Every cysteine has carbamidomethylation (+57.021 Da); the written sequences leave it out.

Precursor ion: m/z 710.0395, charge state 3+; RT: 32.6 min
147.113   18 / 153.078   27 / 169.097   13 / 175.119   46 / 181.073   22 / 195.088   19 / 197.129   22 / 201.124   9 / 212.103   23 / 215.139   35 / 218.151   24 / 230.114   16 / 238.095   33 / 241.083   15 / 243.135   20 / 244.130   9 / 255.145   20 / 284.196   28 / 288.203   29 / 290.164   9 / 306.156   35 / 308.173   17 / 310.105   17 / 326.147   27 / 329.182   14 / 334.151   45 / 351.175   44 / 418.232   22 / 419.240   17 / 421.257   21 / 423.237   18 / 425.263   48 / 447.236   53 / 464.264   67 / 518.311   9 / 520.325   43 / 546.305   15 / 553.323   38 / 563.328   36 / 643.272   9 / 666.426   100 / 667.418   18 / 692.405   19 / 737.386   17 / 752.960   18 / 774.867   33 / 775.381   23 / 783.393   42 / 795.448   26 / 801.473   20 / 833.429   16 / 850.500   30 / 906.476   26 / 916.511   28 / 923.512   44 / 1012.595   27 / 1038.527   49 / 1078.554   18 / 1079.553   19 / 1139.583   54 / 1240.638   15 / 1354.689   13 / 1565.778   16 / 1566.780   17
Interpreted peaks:
m/z 153.078: a1
m/z 175.119: y1
m/z 181.073: b1
m/z 197.129: int(VP)
m/z 212.103: int(PN)
m/z 215.139: int(EL-CO)
m/z 238.095: b2
m/z 243.135: int(EL)
m/z 284.196: int(GLL)
m/z 288.203: y2
m/z 326.147: int(PNN)
m/z 351.175: b3
m/z 425.263: y3
m/z 464.264: b4
m/z 553.323: y4
m/z 563.328: b5
m/z 643.272: int(PNNTTD)
m/z 774.867: y13-NH3++
m/z 783.393: y13++
m/z 795.448: y6
m/z 906.476: y7-NH3
m/z 923.512: y7
m/z 1038.527: y8
m/z 1139.583: y9
m/z 1240.638: y10
m/z 1354.689: y11
m/z 1565.778: y13
m/z 1566.780: y13 isotope
Rank 1: (carb)-HGLLVPNNTTDQELQHIR
Estimated probability: 90%
Next best: none in contention
Mods: carbamylation on the N-terminus
Monoisotopic mass: 2127.0821 Da
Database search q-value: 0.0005
From protein: Eukaryotic translation initiation factor 6 (Eif6, O55135)
Protein positions: 68-85
Species: Mus musculus
Observed mass: 2127.097 Da
Residues the ladder does not order: P6-N7, E13-L14

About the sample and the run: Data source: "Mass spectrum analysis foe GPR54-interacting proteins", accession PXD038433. Sampled organism(s): Mus musculus. Recorded for this sample: strain: RAW264.7; material: macrophage cell line whole-cell lysate; time: 20 minutes; extract: anti-Gpr54 immunoprecipitation, on-bead tryptic digest. Cleaved with trypsin. Instrument = Q Exactive; fragmentation = HCD.